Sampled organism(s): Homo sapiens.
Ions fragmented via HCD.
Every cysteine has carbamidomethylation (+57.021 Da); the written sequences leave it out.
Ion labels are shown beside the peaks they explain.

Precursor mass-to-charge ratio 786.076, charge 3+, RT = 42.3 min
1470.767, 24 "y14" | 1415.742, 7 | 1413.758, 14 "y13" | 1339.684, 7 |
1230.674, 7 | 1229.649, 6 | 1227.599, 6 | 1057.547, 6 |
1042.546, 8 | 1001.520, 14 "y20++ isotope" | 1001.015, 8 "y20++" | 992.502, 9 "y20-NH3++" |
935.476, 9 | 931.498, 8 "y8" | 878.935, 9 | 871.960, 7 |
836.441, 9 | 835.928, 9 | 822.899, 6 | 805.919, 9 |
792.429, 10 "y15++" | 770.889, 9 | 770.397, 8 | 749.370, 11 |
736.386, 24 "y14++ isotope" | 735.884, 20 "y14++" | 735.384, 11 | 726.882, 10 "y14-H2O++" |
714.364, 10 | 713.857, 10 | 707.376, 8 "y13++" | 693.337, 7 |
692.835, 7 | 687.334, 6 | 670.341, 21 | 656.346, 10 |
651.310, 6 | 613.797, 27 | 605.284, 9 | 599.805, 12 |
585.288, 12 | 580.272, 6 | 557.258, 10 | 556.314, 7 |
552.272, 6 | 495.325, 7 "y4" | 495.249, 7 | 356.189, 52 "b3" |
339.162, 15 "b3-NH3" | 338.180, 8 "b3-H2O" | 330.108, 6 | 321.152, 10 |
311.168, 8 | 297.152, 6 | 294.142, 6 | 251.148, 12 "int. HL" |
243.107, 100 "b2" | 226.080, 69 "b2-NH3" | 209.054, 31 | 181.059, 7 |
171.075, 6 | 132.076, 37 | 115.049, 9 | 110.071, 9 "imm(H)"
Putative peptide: NQLSTAASLGPSGLQNHGQHLIL
How sure: very likely, 90%
Alternatives: -
Chemical formula: C101H166N32O33; Matched intensity: 49%; Organism: Homo sapiens; Measured neutral mass: 2355.206 Da; Order not fixed by the main ion series: N1-Q2, S4-S8, P11-Q15, N16-Q19, H20-L23